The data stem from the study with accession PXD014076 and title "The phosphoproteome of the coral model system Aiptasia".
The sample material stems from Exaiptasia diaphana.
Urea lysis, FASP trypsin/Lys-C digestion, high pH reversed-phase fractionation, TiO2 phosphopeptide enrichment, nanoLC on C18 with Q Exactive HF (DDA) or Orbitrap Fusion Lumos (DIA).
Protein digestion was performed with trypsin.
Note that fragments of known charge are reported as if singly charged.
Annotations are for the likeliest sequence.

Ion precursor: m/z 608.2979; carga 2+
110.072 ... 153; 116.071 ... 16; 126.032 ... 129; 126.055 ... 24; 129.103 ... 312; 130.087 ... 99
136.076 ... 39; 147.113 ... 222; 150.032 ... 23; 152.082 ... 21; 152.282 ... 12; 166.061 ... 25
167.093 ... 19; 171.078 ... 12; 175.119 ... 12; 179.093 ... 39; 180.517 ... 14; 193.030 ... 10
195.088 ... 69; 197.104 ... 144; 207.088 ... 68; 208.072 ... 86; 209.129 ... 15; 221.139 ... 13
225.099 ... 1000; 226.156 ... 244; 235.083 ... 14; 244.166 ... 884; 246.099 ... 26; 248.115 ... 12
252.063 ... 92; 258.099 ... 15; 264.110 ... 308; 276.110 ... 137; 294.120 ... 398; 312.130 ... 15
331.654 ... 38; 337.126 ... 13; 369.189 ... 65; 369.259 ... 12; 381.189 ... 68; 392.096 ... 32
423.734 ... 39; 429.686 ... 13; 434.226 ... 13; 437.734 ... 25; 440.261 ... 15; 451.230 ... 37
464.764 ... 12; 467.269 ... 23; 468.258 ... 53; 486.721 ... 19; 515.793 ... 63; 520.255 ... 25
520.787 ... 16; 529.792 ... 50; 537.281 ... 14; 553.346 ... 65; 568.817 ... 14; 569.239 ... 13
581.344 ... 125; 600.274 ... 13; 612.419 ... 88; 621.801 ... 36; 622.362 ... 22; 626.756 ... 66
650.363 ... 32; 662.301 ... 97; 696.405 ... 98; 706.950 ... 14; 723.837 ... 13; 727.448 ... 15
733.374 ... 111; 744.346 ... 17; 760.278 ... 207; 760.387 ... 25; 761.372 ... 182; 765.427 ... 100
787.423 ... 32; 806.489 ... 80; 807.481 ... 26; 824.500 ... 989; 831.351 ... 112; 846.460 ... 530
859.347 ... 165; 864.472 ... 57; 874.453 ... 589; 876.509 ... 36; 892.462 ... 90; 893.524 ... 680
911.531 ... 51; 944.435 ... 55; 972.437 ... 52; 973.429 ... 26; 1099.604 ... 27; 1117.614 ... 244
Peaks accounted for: immonium H 110.07, y1-H2O 129.10, y1-NH3 130.09, y1 147.11, a2 197.10, b2-H2O 207.09, b2 225.10, y2-H2O 226.16, y2 244.17, b3-H3PO4 294.12, b6-H3PO4^2+ 331.65, int PDR 369.19, int RVI 369.26, b7-H3PO4^2+ 381.19, b3 392.10, b8-H3PO4^2+ 437.73, int PDRV 468.26, b8^2+ 486.72, y9-H3PO4^2+ 515.79, int PDRVI 581.34, y5 612.42, b6-H3PO4 662.30, y6 727.45, b6 760.28, b7-H3PO4 761.37, y7-H2O 806.49, y7-NH3 807.48, y7 824.50, a7 831.35, b7 859.35, b8-H3PO4 874.45, y8-H3PO4 893.52, a8 944.44, b8 972.44, b8 isotope 973.43
Proposed sequence: SHS(+79.97)PDRVIPK - very strong, 99%
Chemical formula: C49H83N16O18P | Calculated mass: 1214.5809 Da | Cleavages seen: 8 of 9 | Neutral mass: 1214.581 Da | Order not shown by the fragments: S1-H2